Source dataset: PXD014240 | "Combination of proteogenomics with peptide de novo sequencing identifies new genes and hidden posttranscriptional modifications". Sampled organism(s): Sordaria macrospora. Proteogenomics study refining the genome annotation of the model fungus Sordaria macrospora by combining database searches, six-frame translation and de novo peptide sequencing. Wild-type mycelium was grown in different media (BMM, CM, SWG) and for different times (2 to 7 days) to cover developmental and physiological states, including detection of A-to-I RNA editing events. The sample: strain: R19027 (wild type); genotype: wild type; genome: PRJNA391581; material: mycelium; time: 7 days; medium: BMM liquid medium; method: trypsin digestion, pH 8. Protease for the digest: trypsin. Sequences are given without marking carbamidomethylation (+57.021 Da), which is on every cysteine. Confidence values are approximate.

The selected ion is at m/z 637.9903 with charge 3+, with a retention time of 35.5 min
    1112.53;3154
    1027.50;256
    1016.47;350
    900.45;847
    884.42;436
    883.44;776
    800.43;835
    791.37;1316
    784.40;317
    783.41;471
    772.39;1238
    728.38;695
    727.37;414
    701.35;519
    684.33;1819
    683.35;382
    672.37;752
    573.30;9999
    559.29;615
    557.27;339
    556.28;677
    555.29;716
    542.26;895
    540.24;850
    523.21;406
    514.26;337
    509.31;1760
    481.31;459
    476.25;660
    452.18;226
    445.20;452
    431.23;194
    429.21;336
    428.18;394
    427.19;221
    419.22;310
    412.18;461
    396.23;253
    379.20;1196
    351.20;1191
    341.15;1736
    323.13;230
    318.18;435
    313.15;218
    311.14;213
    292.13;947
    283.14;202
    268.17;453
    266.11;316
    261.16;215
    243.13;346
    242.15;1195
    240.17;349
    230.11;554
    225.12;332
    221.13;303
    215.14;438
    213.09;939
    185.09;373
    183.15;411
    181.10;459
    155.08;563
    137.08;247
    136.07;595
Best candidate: IQGPIYQPDQAQPGTGNK
Assignment confidence: secure
Modified residues: none; Chemical formula: C83H130N24O28; Precursor mass error: +0.2 ppm; Explained intensity: 74%; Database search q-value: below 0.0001; Protein match: Importin N-terminal domain-containing protein (SMACR_02502, A0A8S8ZG42); Location: 963-980; Taxon: Sordaria macrospora; Observed mass: 1910.949 Da; Residues whose order the peaks leave open: I1-Q2, G3-P4, P8-D9, N17-K18
Labelled peaks:
| m/z | ion |
|---|---|
| 261.16 | y2 |
| 318.18 | y3 |
| 419.22 | y4 |
| 476.25 | y5 |
| 573.30 | y6 |
| 701.35 | y7 |
| 772.39 | y8 |
| 900.45 | y9 |
| 1112.53 | y11 |
| 242.15 | b2 |
| 396.23 | b4 |
| 509.31 | b5 |
| 672.37 | b6 |
| 800.43 | b7 |
| 230.11 | y5-NH3 2+ |
| 555.29 | y6-H2O |
| 556.28 | y6-NH3 |
| 683.35 | y7-H2O |
| 684.33 | y7-NH3 |
| 883.44 | y9-NH3 |
| 225.12 | b2-NH3 |
| 379.20 | b4-NH3 |
| 783.41 | b7-NH3 |
| 481.31 | a5 |
| 155.08 | GP internal |
| 185.09 | PD-CO internal |
| 213.09 | PD internal |
| 268.17 | GPI internal |
| 283.14 | QGP internal |
| 292.13 | YQ internal |
| 313.15 | PGTG internal |
| 341.15 | QPD internal |
| 412.18 | PDQA internal |
| 427.19 | PGTGN internal |
| 431.23 | GPIY internal |
| 540.24 | PDQAQ internal |